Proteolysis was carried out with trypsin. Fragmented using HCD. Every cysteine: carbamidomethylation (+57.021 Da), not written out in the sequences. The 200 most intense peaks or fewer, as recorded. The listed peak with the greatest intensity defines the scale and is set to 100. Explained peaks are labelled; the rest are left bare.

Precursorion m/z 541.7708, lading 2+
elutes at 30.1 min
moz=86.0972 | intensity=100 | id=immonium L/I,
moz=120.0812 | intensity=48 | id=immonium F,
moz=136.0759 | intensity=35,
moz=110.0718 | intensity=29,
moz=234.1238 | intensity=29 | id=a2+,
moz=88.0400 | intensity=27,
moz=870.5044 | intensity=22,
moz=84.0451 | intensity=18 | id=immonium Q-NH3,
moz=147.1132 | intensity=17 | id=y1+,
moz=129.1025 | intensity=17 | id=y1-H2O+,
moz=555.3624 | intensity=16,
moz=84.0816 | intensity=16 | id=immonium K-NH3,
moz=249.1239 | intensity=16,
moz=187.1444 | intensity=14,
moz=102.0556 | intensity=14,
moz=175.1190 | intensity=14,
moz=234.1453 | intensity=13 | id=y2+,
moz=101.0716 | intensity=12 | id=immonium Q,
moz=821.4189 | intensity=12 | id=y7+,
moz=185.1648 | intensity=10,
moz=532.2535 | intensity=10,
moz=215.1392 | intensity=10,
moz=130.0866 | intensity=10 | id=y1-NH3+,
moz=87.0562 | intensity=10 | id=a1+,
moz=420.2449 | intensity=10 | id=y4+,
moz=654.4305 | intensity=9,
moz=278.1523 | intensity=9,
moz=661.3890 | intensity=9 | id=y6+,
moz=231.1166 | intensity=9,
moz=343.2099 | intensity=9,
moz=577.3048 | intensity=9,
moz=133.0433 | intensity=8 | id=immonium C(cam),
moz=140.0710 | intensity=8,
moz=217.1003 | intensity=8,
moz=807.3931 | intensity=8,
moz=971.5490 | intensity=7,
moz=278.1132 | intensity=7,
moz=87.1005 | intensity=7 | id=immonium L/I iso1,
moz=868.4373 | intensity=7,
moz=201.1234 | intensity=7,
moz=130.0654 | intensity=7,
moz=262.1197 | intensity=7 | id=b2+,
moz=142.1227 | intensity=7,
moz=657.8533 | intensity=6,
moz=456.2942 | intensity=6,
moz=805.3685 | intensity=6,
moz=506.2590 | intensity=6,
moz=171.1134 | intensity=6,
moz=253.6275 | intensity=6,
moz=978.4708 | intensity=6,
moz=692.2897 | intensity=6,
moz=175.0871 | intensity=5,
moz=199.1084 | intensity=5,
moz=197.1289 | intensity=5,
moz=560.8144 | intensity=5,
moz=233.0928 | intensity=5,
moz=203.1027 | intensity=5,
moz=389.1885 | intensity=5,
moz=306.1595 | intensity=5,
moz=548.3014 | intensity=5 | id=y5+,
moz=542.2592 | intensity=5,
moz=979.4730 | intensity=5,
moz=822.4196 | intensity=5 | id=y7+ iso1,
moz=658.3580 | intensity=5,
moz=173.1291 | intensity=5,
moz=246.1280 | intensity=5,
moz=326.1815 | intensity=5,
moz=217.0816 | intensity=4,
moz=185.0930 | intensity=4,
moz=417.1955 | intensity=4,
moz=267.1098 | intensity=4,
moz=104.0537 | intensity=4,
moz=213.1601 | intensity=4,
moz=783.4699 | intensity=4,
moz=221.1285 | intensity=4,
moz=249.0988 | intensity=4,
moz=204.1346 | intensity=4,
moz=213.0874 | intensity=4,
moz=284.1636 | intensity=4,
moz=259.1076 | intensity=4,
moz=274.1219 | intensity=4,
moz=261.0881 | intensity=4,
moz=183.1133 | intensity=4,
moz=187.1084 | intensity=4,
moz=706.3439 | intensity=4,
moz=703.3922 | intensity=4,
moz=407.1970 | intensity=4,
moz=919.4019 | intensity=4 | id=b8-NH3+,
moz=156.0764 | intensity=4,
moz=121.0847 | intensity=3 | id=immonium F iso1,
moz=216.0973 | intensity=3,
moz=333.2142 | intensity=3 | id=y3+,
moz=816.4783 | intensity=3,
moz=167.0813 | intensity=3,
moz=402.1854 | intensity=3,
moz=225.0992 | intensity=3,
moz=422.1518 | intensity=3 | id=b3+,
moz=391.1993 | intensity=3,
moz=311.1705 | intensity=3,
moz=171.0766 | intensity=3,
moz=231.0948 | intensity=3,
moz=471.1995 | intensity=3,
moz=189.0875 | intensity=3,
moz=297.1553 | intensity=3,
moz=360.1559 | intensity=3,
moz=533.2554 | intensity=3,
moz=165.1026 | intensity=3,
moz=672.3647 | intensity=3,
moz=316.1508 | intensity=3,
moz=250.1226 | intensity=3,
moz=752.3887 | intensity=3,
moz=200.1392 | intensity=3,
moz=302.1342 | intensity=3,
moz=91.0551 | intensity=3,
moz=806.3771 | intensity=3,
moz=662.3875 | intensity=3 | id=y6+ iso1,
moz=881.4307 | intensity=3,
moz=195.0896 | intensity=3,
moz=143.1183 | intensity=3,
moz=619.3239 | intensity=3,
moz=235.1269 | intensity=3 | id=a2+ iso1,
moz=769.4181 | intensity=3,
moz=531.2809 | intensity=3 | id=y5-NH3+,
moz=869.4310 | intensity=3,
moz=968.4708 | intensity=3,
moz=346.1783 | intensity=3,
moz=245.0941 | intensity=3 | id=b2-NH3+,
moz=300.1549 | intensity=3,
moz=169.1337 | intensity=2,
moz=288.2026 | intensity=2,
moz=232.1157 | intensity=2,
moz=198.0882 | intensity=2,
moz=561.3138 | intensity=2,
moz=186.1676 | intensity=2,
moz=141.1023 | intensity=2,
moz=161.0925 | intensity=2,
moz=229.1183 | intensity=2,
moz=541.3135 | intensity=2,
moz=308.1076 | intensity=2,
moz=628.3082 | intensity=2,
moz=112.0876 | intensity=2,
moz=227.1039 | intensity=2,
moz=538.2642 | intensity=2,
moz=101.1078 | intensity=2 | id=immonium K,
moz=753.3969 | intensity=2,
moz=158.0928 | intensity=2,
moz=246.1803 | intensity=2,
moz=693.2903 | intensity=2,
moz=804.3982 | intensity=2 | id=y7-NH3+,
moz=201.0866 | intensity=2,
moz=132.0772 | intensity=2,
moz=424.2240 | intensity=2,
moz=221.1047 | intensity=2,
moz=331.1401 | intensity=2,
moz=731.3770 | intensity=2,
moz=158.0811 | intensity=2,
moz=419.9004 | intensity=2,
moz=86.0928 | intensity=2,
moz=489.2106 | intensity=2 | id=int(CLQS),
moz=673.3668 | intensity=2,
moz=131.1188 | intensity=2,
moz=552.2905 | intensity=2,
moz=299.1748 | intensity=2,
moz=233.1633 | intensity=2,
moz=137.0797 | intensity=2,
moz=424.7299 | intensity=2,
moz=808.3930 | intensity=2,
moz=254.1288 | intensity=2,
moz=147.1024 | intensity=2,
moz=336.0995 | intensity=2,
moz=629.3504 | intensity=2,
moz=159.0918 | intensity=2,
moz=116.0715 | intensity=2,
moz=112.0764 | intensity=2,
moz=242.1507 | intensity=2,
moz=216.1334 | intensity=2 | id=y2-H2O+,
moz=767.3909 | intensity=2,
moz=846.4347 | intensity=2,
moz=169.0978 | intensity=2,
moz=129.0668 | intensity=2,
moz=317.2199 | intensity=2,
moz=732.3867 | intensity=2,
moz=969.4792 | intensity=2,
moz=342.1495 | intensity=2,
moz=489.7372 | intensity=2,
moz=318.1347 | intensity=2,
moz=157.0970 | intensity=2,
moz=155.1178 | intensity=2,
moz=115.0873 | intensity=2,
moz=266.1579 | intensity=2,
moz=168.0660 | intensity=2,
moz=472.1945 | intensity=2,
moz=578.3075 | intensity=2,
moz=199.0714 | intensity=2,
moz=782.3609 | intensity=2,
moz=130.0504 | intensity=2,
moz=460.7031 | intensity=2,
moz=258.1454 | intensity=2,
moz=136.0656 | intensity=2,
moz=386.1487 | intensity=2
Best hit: NFCLQSVSK
Match probability: 0.99
Modified residues: only the fixed ones
Formula: C46H75N13O15S
Precursor error: +4.1 ppm
Explained intensity: 34%
Cleavages seen: 7 of 8
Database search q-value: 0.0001